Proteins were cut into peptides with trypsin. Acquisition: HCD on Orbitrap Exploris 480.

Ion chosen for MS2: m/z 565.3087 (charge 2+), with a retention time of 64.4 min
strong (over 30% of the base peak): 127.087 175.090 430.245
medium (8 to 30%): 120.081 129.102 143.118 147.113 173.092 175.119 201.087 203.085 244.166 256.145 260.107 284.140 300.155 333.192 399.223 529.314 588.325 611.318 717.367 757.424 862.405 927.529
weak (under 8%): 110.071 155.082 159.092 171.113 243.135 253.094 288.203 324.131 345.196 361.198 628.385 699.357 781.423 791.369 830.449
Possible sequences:
  AMGIEVVPWK - confident
Modified residues: none | Theoretical neutral mass: 1128.6002 Da | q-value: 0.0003 | Neutral mass: 1128.603 Da | Order not shown by the fragments: A1-M2
What each peak is:
- y3, 430.245
- a2, 175.090
- internal PW, 284.140
- b3, 260.107
- y8, 927.529
- b2, 203.085
- y6, 757.424
- internal GI-CO, 143.118
- y4, 529.314
- internal GIEV, 399.223
- internal PW-CO, 256.145
- internal GIE, 300.155
- y1, 147.113
- y2, 333.192
- y1-H2O, 129.102
- internal GI, 171.113
- y5, 628.385
- imm W, 159.092
- internal IE, 243.135